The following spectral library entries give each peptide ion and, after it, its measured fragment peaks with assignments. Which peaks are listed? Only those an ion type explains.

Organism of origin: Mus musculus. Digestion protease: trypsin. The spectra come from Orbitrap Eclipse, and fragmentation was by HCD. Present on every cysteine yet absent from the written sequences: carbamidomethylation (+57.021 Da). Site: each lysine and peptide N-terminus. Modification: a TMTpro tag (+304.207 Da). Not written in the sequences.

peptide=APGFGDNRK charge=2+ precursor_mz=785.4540
305.214 Th, 25 [cleaved tag]
348.257 Th, 39 [a1]
376.252 Th, 91 [b1]
451.320 Th, 16 [y1]
474.199 Th, 5 [internal PGFGD]
560.298 Th, 3 [b8²⁺]
597.831 Th, 16 [y8²⁺]
607.422 Th, 3 [y2]
704.438 Th, 19 [y3-NH3]
721.464 Th, 100 [y3]
734.416 Th, 4 [b5]
776.449 Th, 9 [parent-H2O²⁺]
776.940 Th, 26 [parent-NH3²⁺]
849.443 Th, 19 [b6]
876.487 Th, 3 [y5-NH3]
893.513 Th, 4 [y5]
963.480 Th, 4 [b7]
1040.580 Th, 3 [y6]
1097.602 Th, 3 [y7]
1119.586 Th, 7 [b8]
1177.628 Th, 29 [y8-NH3]
1194.655 Th, 95 [y8]
Certainty: 99%